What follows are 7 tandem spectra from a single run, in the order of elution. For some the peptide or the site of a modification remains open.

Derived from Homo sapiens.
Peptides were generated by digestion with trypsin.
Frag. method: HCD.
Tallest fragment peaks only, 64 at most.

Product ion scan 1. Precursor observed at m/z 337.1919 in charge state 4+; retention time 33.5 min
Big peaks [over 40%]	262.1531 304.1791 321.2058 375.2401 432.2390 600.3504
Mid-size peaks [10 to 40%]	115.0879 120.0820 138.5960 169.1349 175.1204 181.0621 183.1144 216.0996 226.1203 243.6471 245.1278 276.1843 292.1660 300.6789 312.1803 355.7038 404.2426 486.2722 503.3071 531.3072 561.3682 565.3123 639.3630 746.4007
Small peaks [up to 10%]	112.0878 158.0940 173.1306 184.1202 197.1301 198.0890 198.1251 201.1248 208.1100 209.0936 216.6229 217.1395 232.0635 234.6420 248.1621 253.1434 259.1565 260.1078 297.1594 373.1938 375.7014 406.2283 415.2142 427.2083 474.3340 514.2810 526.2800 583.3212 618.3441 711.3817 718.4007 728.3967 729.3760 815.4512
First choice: RFQVSQPQISR (0.99)
Order taken from the database: R1-F2, P7-Q8
Identified fragments: 175.1204 y1 | 262.1531 y2 | 375.2401 y3 | 600.3504 y5 | 300.6789 y5++ | 815.4512 y7 | 304.1791 b2 | 432.2390 b3 | 216.6229 b3++ | 531.3072 b4 | 618.3441 b5 | 746.4007 b6 | 158.0940 y1-NH3 | 245.1278 y2-NH3 | 486.2722 y4-NH3 | 583.3212 y5-NH3 | 292.1660 y5-NH3++ | 711.3817 y6-NH3 | 355.7038 y6-H2O++ | 415.2142 b3-NH3 | 208.1100 b3-NH3++ | 514.2810 b4-NH3 | 729.3760 b6-NH3 | 276.1843 a2 | 404.2426 a3 | 718.4007 a6 | 173.1306 internal-IS-CO | 183.1144 internal-IS-H2O | 198.0890 internal-SQ-H2O | 198.1251 internal-QP-CO | 201.1248 internal-IS | 216.0996 internal-SQ | 226.1203 internal-QP | 112.0878 immonium R-NH3 | 120.0820 immonium F | 184.1202 internal-IS-H2O 13C

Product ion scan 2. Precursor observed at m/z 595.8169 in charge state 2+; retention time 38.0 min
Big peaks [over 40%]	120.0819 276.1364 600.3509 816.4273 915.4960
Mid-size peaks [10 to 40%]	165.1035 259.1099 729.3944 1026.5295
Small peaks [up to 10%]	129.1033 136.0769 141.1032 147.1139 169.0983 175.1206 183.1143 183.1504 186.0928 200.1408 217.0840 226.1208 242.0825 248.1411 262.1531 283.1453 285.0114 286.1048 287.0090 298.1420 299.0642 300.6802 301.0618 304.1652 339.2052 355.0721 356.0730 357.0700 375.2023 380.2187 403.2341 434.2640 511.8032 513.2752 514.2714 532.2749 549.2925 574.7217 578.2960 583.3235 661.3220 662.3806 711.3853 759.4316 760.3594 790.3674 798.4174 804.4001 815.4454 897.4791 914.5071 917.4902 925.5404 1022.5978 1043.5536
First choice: FQVSQ[Deamidated]PQISR (0.99)
Order taken from the database: P6-I8
Identified fragments: 175.1206 y1 | 262.1531 y2 | 600.3509 y5 | 300.6802 y5++ | 729.3944 y6 | 816.4273 y7 | 915.4960 y8 | 1043.5536 y9 | 276.1364 b2 | 375.2023 b3 | 583.3235 y5-NH3 | 711.3853 y6-H2O | 798.4174 y7-H2O | 897.4791 y8-H2O | 1026.5295 y9-NH3 | 513.2752 y9-H2O++ | 259.1099 b2-NH3 | 248.1411 a2 | 217.0840 internal-SQ[Deamidated] | 226.1208 internal-PQ | 339.2052 internal-PQI | 120.0819 immonium F

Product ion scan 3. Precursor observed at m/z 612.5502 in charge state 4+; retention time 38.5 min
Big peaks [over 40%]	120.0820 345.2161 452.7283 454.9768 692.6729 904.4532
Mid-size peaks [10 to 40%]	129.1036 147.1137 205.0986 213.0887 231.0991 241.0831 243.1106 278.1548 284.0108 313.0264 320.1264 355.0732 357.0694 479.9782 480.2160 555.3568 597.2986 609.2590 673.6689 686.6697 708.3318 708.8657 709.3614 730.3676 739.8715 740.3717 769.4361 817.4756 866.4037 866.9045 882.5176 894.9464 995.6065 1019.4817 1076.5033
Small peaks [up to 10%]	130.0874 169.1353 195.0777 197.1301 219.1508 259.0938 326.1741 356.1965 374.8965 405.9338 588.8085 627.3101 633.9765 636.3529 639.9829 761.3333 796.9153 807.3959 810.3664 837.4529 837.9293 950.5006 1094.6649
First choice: EEIGTEDEKGDREGAFEPLPTK (0.90)
Order taken from the database: D7-K9, G10-E17, P18-L19, P20-T21
Identified fragments: 147.1137 y1 | 345.2161 y3 | 555.3568 y5 | 708.8657 y13++ | 894.9464 y16++ | 639.9829 y17+++ | 673.6689 y18+++ | 692.6729 y19+++ | 730.3676 y20+++ | 259.0938 b2 | 129.1036 y1-H2O | 130.0874 y1-NH3 | 241.0831 b2-H2O | 231.0991 a2 | 120.0820 immonium F | 709.3614 y13++ 13C

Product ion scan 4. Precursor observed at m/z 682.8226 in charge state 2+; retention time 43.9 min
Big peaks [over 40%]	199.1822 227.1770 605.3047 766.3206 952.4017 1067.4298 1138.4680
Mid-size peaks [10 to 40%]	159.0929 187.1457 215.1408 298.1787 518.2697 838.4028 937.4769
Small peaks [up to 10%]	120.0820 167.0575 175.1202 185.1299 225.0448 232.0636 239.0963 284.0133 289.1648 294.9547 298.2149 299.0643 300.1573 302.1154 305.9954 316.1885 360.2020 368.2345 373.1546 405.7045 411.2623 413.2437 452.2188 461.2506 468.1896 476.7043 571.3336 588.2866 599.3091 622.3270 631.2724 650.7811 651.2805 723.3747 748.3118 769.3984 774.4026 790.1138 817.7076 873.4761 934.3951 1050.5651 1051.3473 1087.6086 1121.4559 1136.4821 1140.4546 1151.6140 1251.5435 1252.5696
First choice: LLADWC[Carbamidomethyl]SGTAN[Deamidated]R (0.99)
Order taken from the database: C6-N11
Identified fragments: 175.1202 y1 | 766.3206 y7 | 952.4017 y8 | 476.7043 y8++ | 1067.4298 y9 | 1138.4680 y10 | 1251.5435 y11 | 227.1770 b2 | 298.2149 b3 | 413.2437 b4 | 748.3118 y7-H2O | 934.3951 y8-H2O | 468.1896 y8-NH3++ | 199.1822 a2 | 185.1299 internal-LA | 300.1573 internal-LAD | 302.1154 internal-DW | 373.1546 internal-ADW | 159.0929 immonium W

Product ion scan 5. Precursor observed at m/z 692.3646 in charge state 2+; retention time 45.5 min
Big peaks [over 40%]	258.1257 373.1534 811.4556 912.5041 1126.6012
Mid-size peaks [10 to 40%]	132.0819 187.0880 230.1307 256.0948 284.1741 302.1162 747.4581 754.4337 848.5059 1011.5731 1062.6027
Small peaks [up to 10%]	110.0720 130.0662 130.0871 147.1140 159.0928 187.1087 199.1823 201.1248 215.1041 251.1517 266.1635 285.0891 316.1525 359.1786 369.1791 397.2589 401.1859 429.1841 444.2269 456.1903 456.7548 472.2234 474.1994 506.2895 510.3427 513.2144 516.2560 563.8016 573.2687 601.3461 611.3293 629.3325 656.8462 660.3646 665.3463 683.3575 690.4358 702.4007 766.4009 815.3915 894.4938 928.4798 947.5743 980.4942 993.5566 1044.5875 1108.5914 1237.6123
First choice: AWDVTGPM[Oxidation]LLHK (0.99)
Order taken from the database: P7-M8
Identified fragments: 147.1140 y1 | 284.1741 y2 | 397.2589 y3 | 510.3427 y4 | 754.4337 y6 | 811.4556 y7 | 912.5041 y8 | 456.7548 y8++ | 1011.5731 y9 | 506.2895 y9++ | 1126.6012 y10 | 563.8016 y10++ | 656.8462 y11++ | 258.1257 b2 | 373.1534 b3 | 472.2234 b4 | 573.2687 b5 | 1237.6123 b11 | 130.0871 y1-NH3 | 266.1635 y2-H2O | 690.4358 y6-CH4SO | 747.4581 y7-CH4SO | 848.5059 y8-CH4SO | 894.4938 y8-H2O | 947.5743 y9-CH4SO | 993.5566 y9-H2O | 1062.6027 y10-CH4SO | 1108.5914 y10-H2O | 230.1307 a2 | 444.2269 a4 | 660.3646 p-CH4SO++ | 683.3575 p-H2O++ | 187.1087 internal-DV-CO | 201.1248 internal-VT | 215.1041 internal-DV | 251.1517 internal-LH | 302.1162 internal-WD | 316.1525 internal-DVT | 401.1859 internal-WDV | 110.0720 immonium H | 159.0928 immonium W

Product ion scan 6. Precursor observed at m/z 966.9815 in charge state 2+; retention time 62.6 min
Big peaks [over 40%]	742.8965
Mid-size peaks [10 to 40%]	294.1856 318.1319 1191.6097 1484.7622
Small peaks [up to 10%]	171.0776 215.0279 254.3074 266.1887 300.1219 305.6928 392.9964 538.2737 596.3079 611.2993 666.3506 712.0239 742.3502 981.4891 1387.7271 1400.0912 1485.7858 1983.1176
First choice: TSEMPPVPGGLSLEEFSR (0.60)
Identified fragments: 1191.6097 y11 | 596.3079 y11++ | 1387.7271 y13 | 742.8965 y14++ | 318.1319 b3 | 742.3502 b7 | 171.0776 b2-H2O | 300.1219 b3-H2O | 294.1856 internal-PPV

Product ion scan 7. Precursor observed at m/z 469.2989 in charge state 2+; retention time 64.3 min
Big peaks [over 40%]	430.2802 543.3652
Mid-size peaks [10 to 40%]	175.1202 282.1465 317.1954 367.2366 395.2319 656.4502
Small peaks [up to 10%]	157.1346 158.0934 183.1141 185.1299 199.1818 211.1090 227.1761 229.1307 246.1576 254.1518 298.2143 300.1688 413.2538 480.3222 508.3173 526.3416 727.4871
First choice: [Gln->pyro-Glu]-QVALLLAAR (0.99)
Order taken from the database: Q1-V2
Identified fragments: 175.1202 y1 | 246.1576 y2 | 317.1954 y3 | 430.2802 y4 | 543.3652 y5 | 656.4502 y6 | 727.4871 y7 | 211.1090 b2 | 282.1465 b3 | 395.2319 b4 | 508.3173 b5 | 158.0934 y1-NH3 | 229.1307 y2-NH3 | 300.1688 y3-NH3 | 413.2538 y4-NH3 | 526.3416 y5-NH3 | 183.1141 a2 | 254.1518 a3 | 367.2366 a4 | 480.3222 a5 | 157.1346 internal-AL-CO | 185.1299 internal-AL | 199.1818 internal-LL-CO | 227.1761 internal-LL | 298.2143 internal-ALL